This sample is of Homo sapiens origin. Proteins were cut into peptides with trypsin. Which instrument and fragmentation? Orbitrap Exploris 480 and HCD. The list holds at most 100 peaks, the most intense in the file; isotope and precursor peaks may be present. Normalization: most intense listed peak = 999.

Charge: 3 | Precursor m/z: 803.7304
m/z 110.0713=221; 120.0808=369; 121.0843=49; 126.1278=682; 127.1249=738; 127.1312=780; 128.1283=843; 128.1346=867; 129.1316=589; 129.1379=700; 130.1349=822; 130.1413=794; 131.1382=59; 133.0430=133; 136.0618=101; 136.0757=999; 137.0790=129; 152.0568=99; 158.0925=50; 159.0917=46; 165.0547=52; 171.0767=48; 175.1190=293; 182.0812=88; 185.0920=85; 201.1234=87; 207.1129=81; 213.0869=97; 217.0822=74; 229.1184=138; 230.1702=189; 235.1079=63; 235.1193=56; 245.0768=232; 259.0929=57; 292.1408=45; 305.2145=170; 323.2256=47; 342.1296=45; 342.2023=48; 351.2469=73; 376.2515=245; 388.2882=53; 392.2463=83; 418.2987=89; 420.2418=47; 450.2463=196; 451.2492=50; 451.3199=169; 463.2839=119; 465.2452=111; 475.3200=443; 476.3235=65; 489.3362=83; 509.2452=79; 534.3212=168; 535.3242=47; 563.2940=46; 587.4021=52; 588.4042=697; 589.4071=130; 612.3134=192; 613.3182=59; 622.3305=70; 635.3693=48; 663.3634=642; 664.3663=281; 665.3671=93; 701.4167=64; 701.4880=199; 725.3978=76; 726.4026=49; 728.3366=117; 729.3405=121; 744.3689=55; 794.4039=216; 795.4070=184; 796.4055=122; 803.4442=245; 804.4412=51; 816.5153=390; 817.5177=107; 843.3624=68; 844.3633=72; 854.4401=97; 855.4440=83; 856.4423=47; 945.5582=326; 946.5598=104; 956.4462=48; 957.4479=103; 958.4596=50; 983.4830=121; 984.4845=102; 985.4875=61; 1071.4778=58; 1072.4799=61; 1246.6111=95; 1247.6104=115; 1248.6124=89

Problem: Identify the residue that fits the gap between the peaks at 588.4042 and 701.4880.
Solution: The separation is 113.0838, consistent with leucine or isoleucine (L/I) at residue mass 113.0841.

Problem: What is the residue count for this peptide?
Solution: The peptide has 19 residues.

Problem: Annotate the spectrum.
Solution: y1 +Y (182.0812), y7 (744.3689), b1 +(+304.21)-A (376.2515), b2 +V (475.3200), b3 +L (588.4042), b4 +I (701.4880), b5 +D (816.5153), b6 +E (945.5582), internal GPH (292.1408), internal LID (342.2023), imm. H (110.0713), imm. C(cam) (133.0430), imm. Y (136.0757), tag ion (305.2145), tag reporter (126.1278), tag reporter (127.1249), tag reporter (127.1312), tag reporter (128.1283), tag reporter (128.1346), tag reporter (129.1316), tag reporter (129.1379), tag reporter (130.1349), tag reporter (130.1413), tag reporter (131.1382), imm. Y isotope (137.0790), b2 isotope (476.3235), b3 isotope (589.4071), b5 isotope (817.5177), b6 isotope (946.5598)

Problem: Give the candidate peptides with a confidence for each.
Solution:
  (+304.21)-AVLIDEVC(+57.02)TMNDGPHSALY (confidence 0.99)

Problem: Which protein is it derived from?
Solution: Pumilio homolog 1 (PUM1, Q14671), residues 1095 to 1113.

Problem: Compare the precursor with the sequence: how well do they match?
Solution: The error is +0.7 ppm relative to the theoretical m/z of 803.7298.

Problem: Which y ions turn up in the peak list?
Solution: y1 and y7.

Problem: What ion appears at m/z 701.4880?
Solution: The peak at m/z 701.4880 is b4: the first 4 residues (AVLI), charge 1+.